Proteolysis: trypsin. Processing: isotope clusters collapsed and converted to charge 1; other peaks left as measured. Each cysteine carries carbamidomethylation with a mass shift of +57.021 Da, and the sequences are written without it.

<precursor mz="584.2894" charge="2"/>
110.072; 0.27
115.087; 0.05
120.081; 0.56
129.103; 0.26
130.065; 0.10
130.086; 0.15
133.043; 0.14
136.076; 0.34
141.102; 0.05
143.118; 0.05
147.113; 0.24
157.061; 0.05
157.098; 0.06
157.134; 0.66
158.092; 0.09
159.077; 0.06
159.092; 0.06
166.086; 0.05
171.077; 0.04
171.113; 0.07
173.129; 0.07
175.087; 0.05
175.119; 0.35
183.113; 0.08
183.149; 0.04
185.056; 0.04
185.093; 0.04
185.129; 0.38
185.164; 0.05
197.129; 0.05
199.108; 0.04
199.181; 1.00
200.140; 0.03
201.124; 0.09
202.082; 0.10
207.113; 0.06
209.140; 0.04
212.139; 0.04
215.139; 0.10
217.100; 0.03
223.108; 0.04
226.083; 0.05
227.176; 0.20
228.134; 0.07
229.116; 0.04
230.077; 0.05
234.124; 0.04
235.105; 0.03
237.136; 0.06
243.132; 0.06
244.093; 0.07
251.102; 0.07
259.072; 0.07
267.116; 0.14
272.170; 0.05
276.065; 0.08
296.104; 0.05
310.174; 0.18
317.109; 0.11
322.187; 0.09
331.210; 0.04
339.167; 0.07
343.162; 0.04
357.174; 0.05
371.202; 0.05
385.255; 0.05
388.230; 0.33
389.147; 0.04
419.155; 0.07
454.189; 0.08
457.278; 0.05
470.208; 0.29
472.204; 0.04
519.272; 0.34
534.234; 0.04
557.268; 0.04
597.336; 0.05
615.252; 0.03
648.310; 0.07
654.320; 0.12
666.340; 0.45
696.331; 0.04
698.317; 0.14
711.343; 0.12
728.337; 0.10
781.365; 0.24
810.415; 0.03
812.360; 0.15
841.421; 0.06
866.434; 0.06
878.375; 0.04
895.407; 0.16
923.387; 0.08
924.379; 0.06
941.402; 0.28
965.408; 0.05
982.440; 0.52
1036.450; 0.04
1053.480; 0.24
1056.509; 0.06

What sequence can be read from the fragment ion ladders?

Since the precursor at m/z 584.2894 has charge 2+, its neutral mass is 1166.564 Da.

y ions in order from the C-terminus, measured from water plus a proton (19.018):
y1 147.113: +128.095 = K
y2 310.174: +163.061 = Y
y3 470.208: +160.034 = C(+57.02)
y5 698.317: +228.109 = possibly D + L/I, or E + V, or M + P
y6 812.360: +114.043 = N
y7 941.402: +129.042 = E
Difference between MH+ and the last y ion: 226.17 = tentatively L/I + L/I

Result: [226.17]EN[228.109]CYK, incomplete where a mass is shown.

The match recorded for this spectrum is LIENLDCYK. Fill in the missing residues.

226.17: LI, 226.168 by calculation
228.109: LD, 228.111 by calculation
Peptide mass: 1166.564 Da (calculated).

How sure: 0.95
Fragment annotation:
y1-H2O: 129.103
y1-NH3: 130.086
imm C(cam): 133.043
imm Y: 136.076
y1: 147.113
a2: 199.181
b2: 227.176
y2: 310.174
int. IEN-H2O: 339.167
int. NLD: 343.162
int. IEN: 357.174
int. LDC: 389.147
y3: 470.208
int. ENLD: 472.204
y5: 698.317
y6: 812.360
y7-H2O: 923.387
y7-NH3: 924.379
y7: 941.402
Probable second peptide in the scan: LASNDFMGGVR (2+), giving y1 175.119, b2 185.129, y3 331.210, y4 388.230, y5 519.272, y6 666.340, y7 781.365, y8 895.407, y9 982.440, y10 1053.480